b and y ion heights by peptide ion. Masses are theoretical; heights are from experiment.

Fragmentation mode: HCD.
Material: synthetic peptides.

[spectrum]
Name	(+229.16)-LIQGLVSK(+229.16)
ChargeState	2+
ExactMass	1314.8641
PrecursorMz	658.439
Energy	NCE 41
343.254: 100 b1
376.276: 27 y1
456.338: 41 b2
463.308: 49 y2
562.376: 25 y3
584.397: 25 b3
641.418: 33 b4
675.460: 9 y4
732.482: 28 y5
754.502: 26 b5
853.571: 12 b6
860.540: 15 y6
940.603: 3 b7
973.624: 12 y7

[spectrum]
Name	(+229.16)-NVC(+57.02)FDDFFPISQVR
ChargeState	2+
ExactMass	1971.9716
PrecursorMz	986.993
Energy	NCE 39
175.119: 41 y1
274.187: 8 y2
344.213: 100 b1
402.246: 5 y3
443.282: 42 b2
489.278: 13 y4
603.312: 34 b3
699.415: 40 y6
750.381: 10 b4
846.483: 15 y7
865.408: 32 b5
980.435: 75 b6
993.552: 93 y8
1108.579: 46 y9
1127.503: 38 b7
1223.605: 13 y10
1274.571: 29 b8
1370.674: 10 y11
1530.705: 14 y12
1629.773: 6 y13

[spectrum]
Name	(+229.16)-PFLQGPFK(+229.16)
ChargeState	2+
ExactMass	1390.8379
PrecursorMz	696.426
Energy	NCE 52
327.223: 14 b1
376.276: 55 y1
474.291: 100 b2
523.344: 10 y2
533.318: 1 y7 2+
587.375: 24 b3
620.397: 15 y3
677.418: 19 y4
715.434: 10 b4
772.456: 3 b5
805.477: 2 y5

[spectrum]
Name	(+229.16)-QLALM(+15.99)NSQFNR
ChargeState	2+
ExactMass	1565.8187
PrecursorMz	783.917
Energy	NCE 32
175.119: 32 y1
289.162: 7 y2
358.229: 100 b1
436.230: 7 y3
471.313: 56 b2
542.350: 69 b3
564.289: 8 y4
655.434: 50 b4
765.364: 21 y6
802.469: 10 b5
912.399: 6 y7
916.512: 6 b6
1003.544: 7 b7
1025.483: 7 y8
1096.520: 15 y9
1131.603: 6 b8
1209.604: 18 y10
1278.671: 4 b9

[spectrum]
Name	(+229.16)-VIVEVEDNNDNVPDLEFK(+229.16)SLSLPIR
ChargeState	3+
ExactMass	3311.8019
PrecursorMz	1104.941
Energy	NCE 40
175.119: 19 y1
288.203: 1 y2
329.239: 70 b1
385.256: 19 y3
442.323: 65 b2
498.340: 7 y4
541.391: 47 b3
571.877: 3 y8 2+
585.372: 10 y5
645.411: 10 y9 2+
670.434: 100 b4
698.456: 6 y6
709.932: 2 y10 2+
766.474: 27 y11 2+
769.502: 44 b5
785.488: 13 y7
823.988: 1 y12 2+
872.514: 28 y13 2+
898.545: 28 b6
922.048: 3 y14 2+
979.070: 3 y15 2+
1013.572: 25 b7
1036.583: 1 y16 2+
1127.615: 8 b8
1142.746: 6 y8
1150.626: 1 y18 2+
1241.657: 2 b9
1289.814: 11 y9
1356.684: 7 b10
1418.857: 6 y10
1470.727: 4 b11
1531.941: 11 y11
1569.852: 3 b24 2+
1646.968: 3 y12
1744.021: 25 y13

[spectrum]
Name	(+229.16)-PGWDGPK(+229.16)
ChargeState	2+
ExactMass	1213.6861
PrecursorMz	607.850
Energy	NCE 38
327.223: 1 b1
376.276: 17 y1
384.244: 13 b2
473.328: 14 y2
530.350: 100 y3
570.324: 9 b3
645.377: 12 y4
685.351: 55 b4
742.372: 5 b5
831.456: 4 y5
888.478: 5 y6

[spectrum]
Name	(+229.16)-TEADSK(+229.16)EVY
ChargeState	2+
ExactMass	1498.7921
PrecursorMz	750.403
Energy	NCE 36
331.218: 22 b1
460.260: 30 b2
531.298: 15 b3
545.811: 22 b6 2+
610.332: 100 b7 2+
646.325: 99 b4
659.866: 48 b8 2+
733.357: 13 b5
767.450: 13 y4
854.482: 81 y5
969.509: 22 y6
1040.546: 27 y7
1169.589: 23 y8

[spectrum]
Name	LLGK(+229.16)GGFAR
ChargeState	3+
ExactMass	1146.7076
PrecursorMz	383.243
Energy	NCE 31
175.119: 11 y1
227.175: 4 b2
246.156: 1 y2
393.224: 1 y3
432.766: 6 y6 2+
450.246: 2 y4
461.277: 100 y7 2+
487.305: 2 b8 2+
507.267: 9 y5
517.819: 31 y8 2+

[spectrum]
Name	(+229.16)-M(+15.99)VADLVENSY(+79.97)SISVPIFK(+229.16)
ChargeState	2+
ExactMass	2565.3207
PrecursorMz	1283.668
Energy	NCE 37
376.276: 29 y1
377.206: 10 b1
476.274: 5 b2
523.344: 29 y2
547.311: 3 b3
636.428: 3 y3
662.338: 14 b4
733.481: 100 y4
775.422: 8 b5
832.549: 8 y5
874.491: 7 b6
919.581: 12 y6
1003.533: 4 b7
1032.666: 2 y7
1117.576: 1 b8
1119.698: 2 y8
1563.802: 1 y11

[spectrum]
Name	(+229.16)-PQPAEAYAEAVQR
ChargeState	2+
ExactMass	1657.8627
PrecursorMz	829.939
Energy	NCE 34
175.119: 100 y1
303.178: 6 y2
327.223: 5 b1
402.246: 5 y3
455.282: 66 b2
623.371: 6 b4
673.363: 7 y6
752.414: 22 b5
823.451: 30 b6
836.426: 5 y7
907.463: 20 y8
986.514: 10 b7
1057.552: 8 b8
1186.594: 12 b9
1204.596: 45 y11
1257.631: 10 b10
1332.654: 6 y12
1484.758: 16 b12

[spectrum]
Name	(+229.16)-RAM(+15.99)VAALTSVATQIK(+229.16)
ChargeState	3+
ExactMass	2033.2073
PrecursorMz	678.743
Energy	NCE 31
376.276: 100 y1
479.789: 29 b7 2+
489.360: 71 y2
530.313: 29 b8 2+
573.829: 43 b9 2+
617.418: 43 y3
623.363: 14 b10 2+
658.882: 43 b11 2+
718.466: 57 y4
789.503: 43 y5

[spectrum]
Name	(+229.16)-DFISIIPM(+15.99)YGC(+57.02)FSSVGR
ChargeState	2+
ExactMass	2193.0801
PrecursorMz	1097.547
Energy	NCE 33
175.119: 8 y1
232.140: 5 y2
331.209: 3 y3
345.197: 43 b1
418.241: 4 y4
492.266: 47 b2
505.273: 5 y5
605.350: 52 b3
638.776: 2 y11 2+
652.341: 5 y6
692.382: 55 b4
805.466: 70 b5
812.372: 2 y7
869.393: 8 y8
918.550: 100 b6
1032.457: 7 y9
1179.492: 2 y10
1276.545: 29 y11
1389.629: 5 y12
1589.745: 4 y14